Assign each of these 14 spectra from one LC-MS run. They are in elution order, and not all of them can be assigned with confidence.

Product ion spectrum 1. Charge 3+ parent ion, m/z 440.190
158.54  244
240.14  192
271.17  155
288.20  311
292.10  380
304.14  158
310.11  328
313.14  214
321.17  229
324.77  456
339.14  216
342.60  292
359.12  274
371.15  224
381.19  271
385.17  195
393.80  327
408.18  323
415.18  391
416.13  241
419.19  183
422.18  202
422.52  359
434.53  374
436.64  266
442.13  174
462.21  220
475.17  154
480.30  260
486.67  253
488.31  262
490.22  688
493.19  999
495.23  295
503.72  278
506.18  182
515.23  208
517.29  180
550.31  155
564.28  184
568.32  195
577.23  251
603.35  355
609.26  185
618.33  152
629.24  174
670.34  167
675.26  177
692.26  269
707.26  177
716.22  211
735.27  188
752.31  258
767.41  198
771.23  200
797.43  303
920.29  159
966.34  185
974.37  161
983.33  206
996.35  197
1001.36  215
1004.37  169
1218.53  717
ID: RM[Oxidation]GESDDSILR, carrying an aluminium ion in place of three protons (+23.958 Da) at an undetermined site, 35%; something else, 65%
Observed mass: 1317.548 Da
Peaks accounted for: 288.20 y2, 488.31 y4, 603.35 y5, 415.18 y7^2, 339.14 y9^3, 577.23 b5, 716.22 b6, 416.13 b7^2

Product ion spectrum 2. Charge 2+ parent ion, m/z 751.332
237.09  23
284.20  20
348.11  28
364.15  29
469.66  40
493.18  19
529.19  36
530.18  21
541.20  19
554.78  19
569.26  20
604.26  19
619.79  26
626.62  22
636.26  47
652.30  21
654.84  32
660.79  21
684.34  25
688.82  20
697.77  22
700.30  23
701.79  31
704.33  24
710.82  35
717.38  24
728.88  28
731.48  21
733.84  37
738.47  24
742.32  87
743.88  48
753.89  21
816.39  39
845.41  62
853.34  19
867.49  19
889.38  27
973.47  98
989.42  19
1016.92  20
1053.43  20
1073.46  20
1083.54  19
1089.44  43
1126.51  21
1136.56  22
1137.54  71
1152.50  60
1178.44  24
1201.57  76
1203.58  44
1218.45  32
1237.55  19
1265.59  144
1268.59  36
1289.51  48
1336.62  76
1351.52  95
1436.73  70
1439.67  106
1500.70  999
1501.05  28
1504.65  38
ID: VLSEMREQYEAM[Oxidation], 99%
Mods: oxidation on M12
Share of listed intensity explained: 21%
Cleavages seen: 7 of 11
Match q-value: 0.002
Observed mass: 1500.649 Da
Peaks accounted for: 237.09 y2, 529.19 y4, 1289.51 y10, 701.79 y11^2, 845.41 b7, 973.47 b8, 1136.56 b9, 1265.59 b10, 1336.62 b11, 348.11 y3-H2O, 636.26 y10-H2O^2, 742.32 precursor-H2O^2

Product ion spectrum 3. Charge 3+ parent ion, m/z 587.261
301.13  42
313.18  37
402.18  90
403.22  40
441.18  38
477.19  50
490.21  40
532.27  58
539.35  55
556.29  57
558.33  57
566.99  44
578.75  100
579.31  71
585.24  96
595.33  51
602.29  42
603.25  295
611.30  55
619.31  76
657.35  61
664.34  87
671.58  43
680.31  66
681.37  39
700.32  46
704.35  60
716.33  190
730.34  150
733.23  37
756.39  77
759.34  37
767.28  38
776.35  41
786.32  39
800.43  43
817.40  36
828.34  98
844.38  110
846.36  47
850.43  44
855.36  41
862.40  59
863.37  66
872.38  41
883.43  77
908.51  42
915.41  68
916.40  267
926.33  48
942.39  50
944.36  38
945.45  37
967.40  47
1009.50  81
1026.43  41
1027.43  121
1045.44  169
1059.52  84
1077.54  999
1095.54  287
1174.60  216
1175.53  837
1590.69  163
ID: THYSNIEANE[Dehydrated]SEEVR, 80%; THYSNIEANES[Dehydrated]EEVR, 5%
The site of the modification is ambiguous.
Taxon: Homo sapiens
Observed mass: 1758.761 Da
Peaks accounted for for the leading candidate: 403.22 y3, 532.27 y4, 619.31 y5, 730.34 y6, 844.38 y7, 915.41 y8, 402.18 b3, 603.25 b5, 716.33 b6, 916.40 b8, 1026.43 y9-H2O, 1027.43 y9-NH3, 585.24 b5-H2O, 828.34 b7-NH3

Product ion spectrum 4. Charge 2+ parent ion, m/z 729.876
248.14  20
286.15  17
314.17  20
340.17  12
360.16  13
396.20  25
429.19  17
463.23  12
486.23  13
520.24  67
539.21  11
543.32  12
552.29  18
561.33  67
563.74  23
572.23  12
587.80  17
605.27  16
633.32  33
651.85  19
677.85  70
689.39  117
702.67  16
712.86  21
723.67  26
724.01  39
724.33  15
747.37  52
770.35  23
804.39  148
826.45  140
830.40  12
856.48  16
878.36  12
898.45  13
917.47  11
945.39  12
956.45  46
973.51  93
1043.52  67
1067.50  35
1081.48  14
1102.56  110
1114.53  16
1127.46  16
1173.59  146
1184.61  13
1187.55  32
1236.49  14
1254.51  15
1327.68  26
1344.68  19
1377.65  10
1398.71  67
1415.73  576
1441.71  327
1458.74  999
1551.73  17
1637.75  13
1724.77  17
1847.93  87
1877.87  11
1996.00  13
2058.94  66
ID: NK[Carbamyl]AEFHQSVISR, 90%
Mods: carbamylation on K2
Share of listed intensity explained: 45%
Cleavages seen: 7 of 11
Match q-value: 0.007
Taxon: Homo sapiens
Observed mass: 1457.737 Da
Peaks accounted for: 561.33 y5, 689.39 y6, 826.45 y7, 973.51 y8, 1102.56 y9, 1173.59 y10, 1344.68 y11, 286.15 b2, 486.23 b4, 770.35 b6, 543.32 y5-H2O, 1327.68 y11-NH3, 340.17 b3-NH3, 1067.50 b9-NH3, 1458.74 precursor

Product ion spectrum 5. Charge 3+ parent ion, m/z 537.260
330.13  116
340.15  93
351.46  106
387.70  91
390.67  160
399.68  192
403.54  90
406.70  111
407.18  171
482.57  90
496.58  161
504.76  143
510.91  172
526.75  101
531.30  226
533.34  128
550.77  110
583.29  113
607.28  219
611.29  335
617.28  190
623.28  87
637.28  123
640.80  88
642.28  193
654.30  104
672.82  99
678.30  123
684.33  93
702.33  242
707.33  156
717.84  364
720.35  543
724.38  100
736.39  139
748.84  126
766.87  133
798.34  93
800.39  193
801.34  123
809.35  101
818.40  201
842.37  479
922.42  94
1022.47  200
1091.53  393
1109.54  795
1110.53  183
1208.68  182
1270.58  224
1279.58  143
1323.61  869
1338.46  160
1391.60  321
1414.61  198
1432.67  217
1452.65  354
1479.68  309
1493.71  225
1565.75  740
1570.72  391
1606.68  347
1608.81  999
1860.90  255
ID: IEDVTPIPSDSTRR plus an aluminium ion in place of three protons (+23.958 Da), site not determined, 40%; something else, 60%
Observed mass: 1608.758 Da
Peaks accounted for: 842.37 y7, 526.75 y9^2, 684.33 y12^2, 748.84 y13^2, 1279.58 b12, 1479.68 y13-NH3, 340.15 b3-H2O

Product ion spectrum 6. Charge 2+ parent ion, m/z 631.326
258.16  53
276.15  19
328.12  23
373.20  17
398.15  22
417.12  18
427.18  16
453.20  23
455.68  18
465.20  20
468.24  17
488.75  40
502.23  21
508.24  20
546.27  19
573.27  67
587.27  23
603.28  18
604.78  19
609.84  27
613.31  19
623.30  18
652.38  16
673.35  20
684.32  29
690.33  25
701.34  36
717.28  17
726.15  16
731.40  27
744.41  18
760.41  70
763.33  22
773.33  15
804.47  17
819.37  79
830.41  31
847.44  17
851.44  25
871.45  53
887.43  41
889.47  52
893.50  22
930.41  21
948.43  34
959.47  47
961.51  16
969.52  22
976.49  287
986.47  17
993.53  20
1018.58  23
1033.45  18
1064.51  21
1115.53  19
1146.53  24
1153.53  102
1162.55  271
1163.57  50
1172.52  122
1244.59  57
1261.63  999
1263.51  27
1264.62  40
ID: VWSEKEQVEK, 99%
Mods: none
Share of listed intensity explained: 61%
Cleavages seen: 7 of 9
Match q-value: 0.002
Taxon: Homo sapiens
Observed mass: 1260.637 Da
Peaks accounted for: 276.15 y2, 760.41 y6, 889.47 y7, 976.49 y8, 488.75 y8^2, 1162.55 y9, 502.23 b4, 887.43 b7, 986.47 b8, 1115.53 b9, 871.45 y7-H2O, 959.47 y8-NH3, 573.27 y9-NH3^2, 613.31 b5-NH3, 258.16 a2, 1261.63 precursor

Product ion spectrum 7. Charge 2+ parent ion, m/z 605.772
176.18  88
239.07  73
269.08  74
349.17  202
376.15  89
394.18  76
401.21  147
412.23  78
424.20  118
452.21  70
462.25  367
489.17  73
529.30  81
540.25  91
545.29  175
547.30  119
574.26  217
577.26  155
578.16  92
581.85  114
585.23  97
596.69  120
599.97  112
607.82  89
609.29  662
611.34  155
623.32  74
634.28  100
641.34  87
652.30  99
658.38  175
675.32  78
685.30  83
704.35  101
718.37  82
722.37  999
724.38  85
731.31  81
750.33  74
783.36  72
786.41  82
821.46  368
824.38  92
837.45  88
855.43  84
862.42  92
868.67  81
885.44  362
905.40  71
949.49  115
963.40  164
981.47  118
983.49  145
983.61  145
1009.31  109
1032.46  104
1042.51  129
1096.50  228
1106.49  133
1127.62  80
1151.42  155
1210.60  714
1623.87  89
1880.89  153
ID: ND[Dehydrated]GGYLM[Oxidation]IDSK, 80%; something else, 20%
Observed mass: 1209.529 Da
Peaks accounted for: 349.17 y3, 462.25 y4, 609.29 y5, 722.37 y6, 885.44 y7, 1096.50 y10, 269.08 b3, 489.17 b5, 545.29 y5-CH4SO, 981.47 y9-H2O, 540.25 y10-NH3^2, 585.23 b6-NH3, 376.15 internal M[Oxidation]ID

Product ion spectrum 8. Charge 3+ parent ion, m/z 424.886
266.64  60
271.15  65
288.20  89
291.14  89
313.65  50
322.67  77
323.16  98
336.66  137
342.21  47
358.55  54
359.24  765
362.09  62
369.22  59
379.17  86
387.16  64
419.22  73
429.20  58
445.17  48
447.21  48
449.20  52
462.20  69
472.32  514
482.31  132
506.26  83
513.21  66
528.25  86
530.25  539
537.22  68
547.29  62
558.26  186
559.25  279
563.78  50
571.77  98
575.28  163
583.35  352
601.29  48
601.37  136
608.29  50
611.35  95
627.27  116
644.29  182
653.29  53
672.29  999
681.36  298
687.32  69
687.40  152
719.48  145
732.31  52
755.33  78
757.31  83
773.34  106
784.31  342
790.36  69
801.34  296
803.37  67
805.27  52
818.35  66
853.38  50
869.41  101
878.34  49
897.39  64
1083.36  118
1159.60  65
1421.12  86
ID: LKYENELALR with an aluminium ion in place of three protons (+23.958 Da); the site is not settled, 40%; something else, 60%
Observed mass: 1271.636 Da
Peaks accounted for: 288.20 y2, 359.24 y3, 472.32 y4, 601.37 y5, 672.29 b5, 801.34 b6, 342.21 y3-NH3, 583.35 y5-H2O, 571.77 y9-NH3^2, 784.31 b6-NH3, 897.39 b7-NH3, 449.20 b7-NH3^2, 644.29 a5, 773.34 a6, 419.22 precursor-NH3^3

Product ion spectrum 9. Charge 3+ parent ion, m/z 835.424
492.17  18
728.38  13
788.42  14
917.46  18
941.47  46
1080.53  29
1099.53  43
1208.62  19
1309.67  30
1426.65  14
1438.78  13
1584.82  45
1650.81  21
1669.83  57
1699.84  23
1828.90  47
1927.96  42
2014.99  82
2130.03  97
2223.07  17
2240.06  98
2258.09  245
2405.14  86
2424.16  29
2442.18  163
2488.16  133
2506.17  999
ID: no reliable match
Observed mass: 2503.250 Da

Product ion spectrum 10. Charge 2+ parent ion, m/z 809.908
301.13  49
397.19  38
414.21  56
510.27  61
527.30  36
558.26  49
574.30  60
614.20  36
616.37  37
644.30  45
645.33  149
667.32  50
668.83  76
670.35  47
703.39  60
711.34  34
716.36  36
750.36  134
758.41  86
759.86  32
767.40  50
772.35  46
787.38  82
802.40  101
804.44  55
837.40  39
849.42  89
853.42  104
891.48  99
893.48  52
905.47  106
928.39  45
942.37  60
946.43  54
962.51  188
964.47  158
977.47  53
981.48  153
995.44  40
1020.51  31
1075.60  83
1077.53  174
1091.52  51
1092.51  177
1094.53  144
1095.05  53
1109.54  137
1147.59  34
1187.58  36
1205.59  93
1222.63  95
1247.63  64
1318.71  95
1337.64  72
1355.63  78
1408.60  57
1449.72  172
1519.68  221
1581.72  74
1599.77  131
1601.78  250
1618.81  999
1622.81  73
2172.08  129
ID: unassigned
Observed mass: 1617.801 Da

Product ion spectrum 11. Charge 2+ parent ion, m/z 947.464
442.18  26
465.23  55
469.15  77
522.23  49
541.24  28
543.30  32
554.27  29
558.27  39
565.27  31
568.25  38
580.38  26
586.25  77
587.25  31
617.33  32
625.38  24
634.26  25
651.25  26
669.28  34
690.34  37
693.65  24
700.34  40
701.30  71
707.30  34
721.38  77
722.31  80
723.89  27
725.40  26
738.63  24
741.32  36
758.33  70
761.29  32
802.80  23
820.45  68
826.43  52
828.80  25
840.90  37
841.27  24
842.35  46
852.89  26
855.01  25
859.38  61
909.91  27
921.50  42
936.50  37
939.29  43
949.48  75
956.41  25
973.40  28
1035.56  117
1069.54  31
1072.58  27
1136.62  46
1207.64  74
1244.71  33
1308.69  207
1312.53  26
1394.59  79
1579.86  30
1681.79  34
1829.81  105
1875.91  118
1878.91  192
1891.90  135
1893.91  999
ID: EGGAN[Deamidated]GVTATNTVSGLM[Oxidation]GLK, 85%; something else, 15%
Mods: deamidation on N5 and oxidation on M17
Share of listed intensity explained: 26%
Cleavages seen: 7 of 19
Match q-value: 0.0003
Taxon: Homo sapiens
Observed mass: 1892.913 Da
Peaks accounted for: 721.38 y7, 820.45 y8, 921.50 y9, 1035.56 y10, 1136.62 y11, 1207.64 y12, 1308.69 y13, 586.25 b7, 758.33 b9, 859.38 b10, 973.40 b11, 617.33 y6-NH3, 723.89 y15-H2O^2, 669.28 b8-H2O, 741.32 b9-NH3, 842.35 b10-NH3, 956.41 b11-NH3

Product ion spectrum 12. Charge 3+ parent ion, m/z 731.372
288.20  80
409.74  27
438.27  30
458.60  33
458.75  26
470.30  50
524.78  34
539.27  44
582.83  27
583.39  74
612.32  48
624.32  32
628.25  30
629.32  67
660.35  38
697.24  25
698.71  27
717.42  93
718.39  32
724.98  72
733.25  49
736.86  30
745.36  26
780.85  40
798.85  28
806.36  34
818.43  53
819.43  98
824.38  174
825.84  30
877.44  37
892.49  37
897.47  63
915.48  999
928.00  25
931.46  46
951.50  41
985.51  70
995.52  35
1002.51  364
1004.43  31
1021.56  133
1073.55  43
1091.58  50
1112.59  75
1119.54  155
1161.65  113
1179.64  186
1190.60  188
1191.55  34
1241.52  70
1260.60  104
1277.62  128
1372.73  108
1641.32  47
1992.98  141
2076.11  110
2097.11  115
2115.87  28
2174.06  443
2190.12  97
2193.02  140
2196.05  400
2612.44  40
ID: TVIRLPSGS[Phospho]GAASPTGSAVDIR, 50%; TVIRLPS[Phospho]GSGAASPTGSAVDIR, 40%
The site of the modification is ambiguous.
Taxon: Homo sapiens
Observed mass: 2191.094 Da
Peaks accounted for for the leading candidate: 288.20 y2, 660.35 y6, 818.43 y8, 915.48 y9, 1002.51 y10, 1073.55 y11, 470.30 b4, 583.39 b5, 1119.54 b11, 1190.60 b12, 1277.62 b13, 897.47 y9-H2O, 985.51 y10-NH3, 931.46 y19-NH3^2, 1021.56 b11-H3PO4, 1179.64 b13-H3PO4, 1260.60 b13-NH3, 698.71 precursor-H3PO4^3

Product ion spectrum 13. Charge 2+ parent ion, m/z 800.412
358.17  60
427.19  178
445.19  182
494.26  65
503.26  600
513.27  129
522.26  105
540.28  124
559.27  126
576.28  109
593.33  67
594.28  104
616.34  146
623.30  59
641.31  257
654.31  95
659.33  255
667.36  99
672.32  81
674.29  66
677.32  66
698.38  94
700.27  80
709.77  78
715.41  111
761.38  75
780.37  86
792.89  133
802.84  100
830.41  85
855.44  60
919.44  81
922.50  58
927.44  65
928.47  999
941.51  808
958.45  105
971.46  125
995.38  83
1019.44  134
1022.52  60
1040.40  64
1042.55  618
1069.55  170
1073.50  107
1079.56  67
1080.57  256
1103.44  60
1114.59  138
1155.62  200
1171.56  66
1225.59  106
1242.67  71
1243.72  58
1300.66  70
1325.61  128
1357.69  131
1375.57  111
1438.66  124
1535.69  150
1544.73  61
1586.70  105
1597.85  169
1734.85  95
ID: ELDSITPEVLP[Oxidation]GWK, 45%; ELDSITPEVLPGW[Oxidation]K, 30%; something else, 25%
The site of the modification is ambiguous.
Observed mass: 1598.809 Da
Peaks accounted for for the leading candidate: 503.26 y4, 616.34 y5, 715.41 y6, 941.51 y8, 1042.55 y9, 1155.62 y10, 1242.67 y11, 1357.69 y12, 445.19 b4, 659.33 b6, 698.38 y6-NH3, 513.27 y9-NH3^2, 540.28 b5-H2O, 641.31 b6-H2O, 1079.56 b10-H2O

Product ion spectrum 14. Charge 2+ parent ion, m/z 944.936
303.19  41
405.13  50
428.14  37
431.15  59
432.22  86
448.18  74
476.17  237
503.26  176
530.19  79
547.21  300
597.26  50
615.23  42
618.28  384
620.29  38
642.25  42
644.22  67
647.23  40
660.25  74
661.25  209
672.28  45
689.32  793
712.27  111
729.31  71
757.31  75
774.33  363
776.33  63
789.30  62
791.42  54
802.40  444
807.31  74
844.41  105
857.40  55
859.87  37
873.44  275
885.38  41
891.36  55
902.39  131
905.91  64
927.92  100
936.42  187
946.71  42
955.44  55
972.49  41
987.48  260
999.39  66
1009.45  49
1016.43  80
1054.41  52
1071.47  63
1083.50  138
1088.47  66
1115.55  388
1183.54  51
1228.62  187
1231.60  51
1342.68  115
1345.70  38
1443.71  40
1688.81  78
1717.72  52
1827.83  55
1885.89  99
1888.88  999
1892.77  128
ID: no reliable match
Observed mass: 1887.857 Da

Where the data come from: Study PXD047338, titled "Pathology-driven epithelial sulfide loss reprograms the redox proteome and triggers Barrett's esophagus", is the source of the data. Sample: Homo sapiens. Recorded for this sample: material: esophageal biopsy. Proteolytic enzyme: trypsin. Tandem mass spectra were obtained on timsTOF Pro 2.